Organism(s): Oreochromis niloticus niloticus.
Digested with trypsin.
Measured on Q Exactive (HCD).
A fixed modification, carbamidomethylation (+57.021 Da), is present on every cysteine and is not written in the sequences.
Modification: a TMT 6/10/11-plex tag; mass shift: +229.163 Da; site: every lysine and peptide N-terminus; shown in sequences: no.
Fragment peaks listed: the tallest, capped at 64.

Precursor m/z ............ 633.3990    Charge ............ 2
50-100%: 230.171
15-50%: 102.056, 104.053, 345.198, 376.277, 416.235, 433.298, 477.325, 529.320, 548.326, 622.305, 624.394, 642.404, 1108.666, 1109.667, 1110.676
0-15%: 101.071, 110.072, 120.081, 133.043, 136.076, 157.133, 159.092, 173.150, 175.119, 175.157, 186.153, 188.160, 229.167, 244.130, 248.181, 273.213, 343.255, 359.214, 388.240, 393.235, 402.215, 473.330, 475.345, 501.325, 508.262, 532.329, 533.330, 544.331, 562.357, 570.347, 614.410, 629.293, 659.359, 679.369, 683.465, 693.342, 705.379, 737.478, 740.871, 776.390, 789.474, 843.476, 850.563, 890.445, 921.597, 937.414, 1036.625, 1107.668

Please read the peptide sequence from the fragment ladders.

Converting the precursor at m/z 633.3990 (2+) to neutral mass gives 1264.783 Da.

y-ion ladder, read starting at the C-terminus, from H2O plus a proton (19.018):
y1 376.277: +357.259 = K(+229.16)
y2 477.325: +101.048 = T
y3 624.394: +147.069 = F
y4 737.478: +113.084 = L/I
y5 850.563: +113.085 = L/I
y6 921.597: +71.034 = A
MH+ exceeds the last y ion by 344.19, corresponding to D with the terminal +229.16

b ions: N-terminus first, starting mass one proton (1.007):
b1 345.198: +344.191 = D with the terminal +229.16
b2 416.235: +71.037 = A
b3 529.320: +113.085 = L/I
b4 642.404: +113.084 = L/I
b5 789.474: +147.070 = F
Difference between MH+ less water and the last b ion: 458.31 = possibly K(+229.16) + T (order not shown)

matched_peptide = DALIFTK; calculated_mass = 1264.780 Da. Note that the steps do not separate L from I.

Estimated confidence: 0.99
What each peak is:
m/z 376.277: y1
m/z 477.325: y2
m/z 624.394: y3
m/z 737.478: y4
m/z 850.563: y5
m/z 921.597: y6
m/z 345.198: b1
m/z 416.235: b2
m/z 529.320: b3
m/z 642.404: b4
m/z 789.474: b5
m/z 388.240: a2
m/z 501.325: a3
m/z 614.410: a4
m/z 120.081: F immonium
m/z 230.171: tag ion